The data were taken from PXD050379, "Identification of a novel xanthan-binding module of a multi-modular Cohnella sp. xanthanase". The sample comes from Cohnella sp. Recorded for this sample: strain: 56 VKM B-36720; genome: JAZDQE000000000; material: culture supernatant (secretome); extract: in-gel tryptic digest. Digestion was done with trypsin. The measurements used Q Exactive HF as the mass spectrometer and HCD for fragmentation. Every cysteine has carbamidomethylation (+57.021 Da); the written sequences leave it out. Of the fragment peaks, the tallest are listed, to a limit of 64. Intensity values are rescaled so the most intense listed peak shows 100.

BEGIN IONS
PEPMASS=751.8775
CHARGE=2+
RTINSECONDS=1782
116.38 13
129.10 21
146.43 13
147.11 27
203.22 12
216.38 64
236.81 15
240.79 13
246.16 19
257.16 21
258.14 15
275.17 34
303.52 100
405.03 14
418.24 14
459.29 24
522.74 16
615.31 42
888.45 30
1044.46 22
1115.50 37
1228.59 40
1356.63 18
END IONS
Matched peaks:
| m/z | ion |
|---|---|
| 129.10 | y1-H2O |
| 147.11 | y1 |
| 257.16 | y2-H2O |
| 258.14 | y2-NH3 |
| 275.17 | y2 |
| 459.29 | y4 |
| 522.74 | b9++ |
| 615.31 | b5 |
| 888.45 | y8 |
| 1044.46 | b9 |
| 1115.50 | b10 |
| 1228.59 | b11 |
| 1356.63 | b12 |
ID: RETLN(deam)GEQDAIQK (prob. 90%)
Elemental formula: C61H103N19O25; Calculated mass: 1501.7373 Da; Error: +2.1 ppm; Explained intensity: 56%; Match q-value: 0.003; Measured neutral mass: 1501.740 Da; Order taken from the database: R1-N5, G6-D9